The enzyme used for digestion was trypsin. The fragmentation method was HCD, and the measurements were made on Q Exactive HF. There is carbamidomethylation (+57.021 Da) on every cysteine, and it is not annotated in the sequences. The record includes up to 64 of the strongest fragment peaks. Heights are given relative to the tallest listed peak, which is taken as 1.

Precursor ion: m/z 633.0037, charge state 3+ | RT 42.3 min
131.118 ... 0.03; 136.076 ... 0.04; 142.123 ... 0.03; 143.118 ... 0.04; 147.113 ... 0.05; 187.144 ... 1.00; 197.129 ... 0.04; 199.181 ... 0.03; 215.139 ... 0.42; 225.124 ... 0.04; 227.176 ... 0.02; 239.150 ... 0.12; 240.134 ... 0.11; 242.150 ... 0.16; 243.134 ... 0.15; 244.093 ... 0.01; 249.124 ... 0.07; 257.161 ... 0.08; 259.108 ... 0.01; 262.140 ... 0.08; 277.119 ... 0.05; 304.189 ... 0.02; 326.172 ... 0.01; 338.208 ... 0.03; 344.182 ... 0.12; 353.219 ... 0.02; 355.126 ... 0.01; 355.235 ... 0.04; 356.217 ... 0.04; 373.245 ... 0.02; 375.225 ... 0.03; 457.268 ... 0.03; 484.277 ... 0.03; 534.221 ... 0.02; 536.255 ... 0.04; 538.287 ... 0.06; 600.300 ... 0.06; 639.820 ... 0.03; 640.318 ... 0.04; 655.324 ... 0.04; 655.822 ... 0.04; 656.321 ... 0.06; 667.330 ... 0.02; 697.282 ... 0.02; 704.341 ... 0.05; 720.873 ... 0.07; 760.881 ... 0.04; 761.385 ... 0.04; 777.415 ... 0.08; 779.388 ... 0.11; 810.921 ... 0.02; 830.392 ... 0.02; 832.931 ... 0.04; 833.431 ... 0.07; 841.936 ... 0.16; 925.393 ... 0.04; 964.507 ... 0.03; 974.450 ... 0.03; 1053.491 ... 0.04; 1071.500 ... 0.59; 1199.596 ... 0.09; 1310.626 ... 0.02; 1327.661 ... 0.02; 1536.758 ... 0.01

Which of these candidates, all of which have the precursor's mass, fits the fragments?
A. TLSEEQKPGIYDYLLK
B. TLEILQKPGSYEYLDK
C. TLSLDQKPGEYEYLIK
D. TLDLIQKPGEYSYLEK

B - TLEILQKPGSYEYLDK.

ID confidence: 0.99
Peak assignments: 147.113 y1; 262.140 y2; 375.225 y3; 538.287 y4; 667.330 y5; 830.392 y6; 974.450 y8; 1071.500 y9; 536.255 y9 2+; 1199.596 y10; 600.300 y10 2+; 1327.661 y11; 720.873 y12 2+; 777.415 y13 2+; 841.936 y14 2+; 215.139 b2; 344.182 b3; 457.268 b4; 1053.491 y9-H2O; 1310.626 y11-NH3; 655.324 y11-H2O 2+; 655.822 y11-NH3 2+; 832.931 y14-H2O 2+; 833.431 y14-NH3 2+; 197.129 b2-H2O; 326.172 b3-H2O; 187.144 a2; 199.181 internal IL-CO; 225.124 internal LE-H2O; 227.176 internal IL; 242.150 internal LQ; 243.134 internal LE; 257.161 internal QK; 338.208 internal LEI-H2O; 355.235 internal ILQ; 356.217 internal LEI; 484.277 internal EILQ; 534.221 internal PGSYE; 697.282 internal PGSYEY; 136.076 Imm-Y; 656.321 y11-NH3 2+ isotope